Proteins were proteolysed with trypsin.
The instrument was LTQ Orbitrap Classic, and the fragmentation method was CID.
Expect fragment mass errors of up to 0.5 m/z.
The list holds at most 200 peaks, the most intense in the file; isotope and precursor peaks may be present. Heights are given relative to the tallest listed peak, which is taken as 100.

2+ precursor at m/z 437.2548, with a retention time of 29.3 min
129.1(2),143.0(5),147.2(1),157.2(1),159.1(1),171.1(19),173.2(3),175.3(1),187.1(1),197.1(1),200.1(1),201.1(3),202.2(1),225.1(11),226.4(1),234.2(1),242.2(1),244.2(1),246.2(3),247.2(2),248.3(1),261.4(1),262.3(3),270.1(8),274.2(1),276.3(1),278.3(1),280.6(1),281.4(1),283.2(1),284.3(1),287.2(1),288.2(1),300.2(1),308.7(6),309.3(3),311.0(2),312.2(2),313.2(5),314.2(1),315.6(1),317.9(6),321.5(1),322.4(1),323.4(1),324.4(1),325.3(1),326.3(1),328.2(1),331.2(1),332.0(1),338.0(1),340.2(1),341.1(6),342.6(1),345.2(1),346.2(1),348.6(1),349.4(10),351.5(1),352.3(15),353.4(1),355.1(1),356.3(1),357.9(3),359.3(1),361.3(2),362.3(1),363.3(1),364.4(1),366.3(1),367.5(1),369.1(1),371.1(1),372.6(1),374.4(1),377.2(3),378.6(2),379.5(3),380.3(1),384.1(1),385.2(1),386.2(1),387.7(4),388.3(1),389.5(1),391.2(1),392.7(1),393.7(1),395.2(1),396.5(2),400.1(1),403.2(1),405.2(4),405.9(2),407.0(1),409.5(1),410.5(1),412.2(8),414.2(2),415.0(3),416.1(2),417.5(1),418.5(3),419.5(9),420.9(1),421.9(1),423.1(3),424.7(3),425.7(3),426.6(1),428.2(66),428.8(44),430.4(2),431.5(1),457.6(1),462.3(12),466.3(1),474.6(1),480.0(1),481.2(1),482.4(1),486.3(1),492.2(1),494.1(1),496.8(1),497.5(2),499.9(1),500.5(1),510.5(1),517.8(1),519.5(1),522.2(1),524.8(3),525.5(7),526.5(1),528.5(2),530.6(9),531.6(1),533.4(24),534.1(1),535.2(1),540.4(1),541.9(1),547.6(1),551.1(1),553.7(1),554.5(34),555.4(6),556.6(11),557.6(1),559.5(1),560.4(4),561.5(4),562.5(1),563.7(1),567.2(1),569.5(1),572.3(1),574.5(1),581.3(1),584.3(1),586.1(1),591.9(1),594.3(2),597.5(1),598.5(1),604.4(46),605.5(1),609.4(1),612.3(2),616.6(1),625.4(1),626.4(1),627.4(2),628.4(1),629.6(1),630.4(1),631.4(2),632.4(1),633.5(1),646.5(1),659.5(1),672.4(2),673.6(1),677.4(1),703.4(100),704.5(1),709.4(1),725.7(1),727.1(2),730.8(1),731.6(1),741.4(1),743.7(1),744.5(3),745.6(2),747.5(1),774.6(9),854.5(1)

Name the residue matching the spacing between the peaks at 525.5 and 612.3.
A residue mass of 87.0, that of serine (S), matches the observed gap of 86.8.

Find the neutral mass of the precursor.
Computed: 872.495 Da. Method: (m/z − 1.00728) × 2.

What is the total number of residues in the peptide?
A total of 9 residues.

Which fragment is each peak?
703.4 (y7+); 428.2 (p-H2O++); 604.4 (y6+); 533.4 (y5+); 171.1 (b2+); 352.3 (y7++); 462.3 (y4+); 349.4 (y3+); 774.6 (y8+); 412.2 (b5+); 270.1 (b3+); 525.5 (b6+); 341.1 (b4+); 143.0 (a2+); 262.3 (y2+); 129.1 (y1-H2O+); 612.3 (b7+); 704.5 (y7+ iso1); 605.5 (y6+ iso1); 526.5 (b6+ iso1)

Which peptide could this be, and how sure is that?
VAVAALSDK (confidence 0.99)

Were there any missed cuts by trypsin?
Missed sites: 0.

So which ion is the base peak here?
m/z 703.4 is due to y7+, that is, the last 7 residues (VAALSDK), charge 1+.